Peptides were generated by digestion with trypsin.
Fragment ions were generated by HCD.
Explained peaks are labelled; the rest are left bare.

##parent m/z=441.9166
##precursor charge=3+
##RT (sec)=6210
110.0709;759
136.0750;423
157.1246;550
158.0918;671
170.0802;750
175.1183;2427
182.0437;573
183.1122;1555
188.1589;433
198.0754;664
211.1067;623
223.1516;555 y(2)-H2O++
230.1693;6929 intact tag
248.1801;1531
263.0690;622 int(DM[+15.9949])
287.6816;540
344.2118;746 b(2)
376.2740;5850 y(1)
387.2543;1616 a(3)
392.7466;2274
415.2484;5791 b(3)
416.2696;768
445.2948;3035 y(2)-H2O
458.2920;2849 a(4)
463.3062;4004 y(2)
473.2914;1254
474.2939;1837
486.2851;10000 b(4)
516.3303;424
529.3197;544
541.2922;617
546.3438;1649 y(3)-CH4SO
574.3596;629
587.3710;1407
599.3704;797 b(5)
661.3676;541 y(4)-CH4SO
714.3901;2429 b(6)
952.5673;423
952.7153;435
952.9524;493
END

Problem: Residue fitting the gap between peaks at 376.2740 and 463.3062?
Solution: The step is 87.0322; serine (S) has residue mass 87.0320 and matches it.

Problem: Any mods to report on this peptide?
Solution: Yes. On the peptide: a TMT 6/10/11-plex tag on the N-terminus, oxidation on M7 and a TMT 6/10/11-plex tag on K9.

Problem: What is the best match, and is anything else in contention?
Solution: [+229.1629]-GGAALDM[+15.9949]SK[+229.1629]
Conf.: secure, 99%
Other possibilities: none close